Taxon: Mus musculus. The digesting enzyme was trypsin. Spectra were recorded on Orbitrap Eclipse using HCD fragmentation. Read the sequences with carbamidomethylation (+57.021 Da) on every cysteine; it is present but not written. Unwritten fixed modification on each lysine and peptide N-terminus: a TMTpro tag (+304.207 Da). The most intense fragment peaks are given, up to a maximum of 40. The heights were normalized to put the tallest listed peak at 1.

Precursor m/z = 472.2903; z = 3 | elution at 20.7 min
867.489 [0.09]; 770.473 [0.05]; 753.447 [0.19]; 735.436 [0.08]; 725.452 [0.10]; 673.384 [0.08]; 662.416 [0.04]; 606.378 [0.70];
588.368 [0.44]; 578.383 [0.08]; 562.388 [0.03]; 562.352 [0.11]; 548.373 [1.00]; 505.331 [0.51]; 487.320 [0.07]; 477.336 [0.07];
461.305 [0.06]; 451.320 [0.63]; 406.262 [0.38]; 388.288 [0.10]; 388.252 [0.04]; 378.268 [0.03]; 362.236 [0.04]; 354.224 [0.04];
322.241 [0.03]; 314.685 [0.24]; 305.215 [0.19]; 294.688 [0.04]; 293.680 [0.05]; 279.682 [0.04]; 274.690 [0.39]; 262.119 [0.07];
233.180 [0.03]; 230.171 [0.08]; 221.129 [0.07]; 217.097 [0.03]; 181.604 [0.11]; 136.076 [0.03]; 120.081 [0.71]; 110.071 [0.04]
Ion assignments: y1 +K 451.320, y2 +P 548.373, y2++ 274.690, y3 +N 662.416, b1 +T 406.262, b2 +V 505.331, b3 +T 606.378, b4 +F 753.447, b5 +N 867.489, b2-H2O 487.320, b3-H2O 588.368, b4-H2O 735.436, a1 378.268, a2 477.336, a3 578.383, a4 725.452, internal FN 262.119, immonium F 120.081, cleaved tag 305.215
Suggested sequence: TVTFNPK
Confidence: 99%
Lower-ranked matches: none in contention
Mods: only the fixed ones; Mass error: +1.0 ppm; Explained intensity: 81%; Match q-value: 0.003; Protein: Methionine aminopeptidase 2 (Metap2, O08663); Residues: 266-272; Taxon: Mus musculus; Observed mass: 1413.849 Da; Order not fixed by the main ion series: none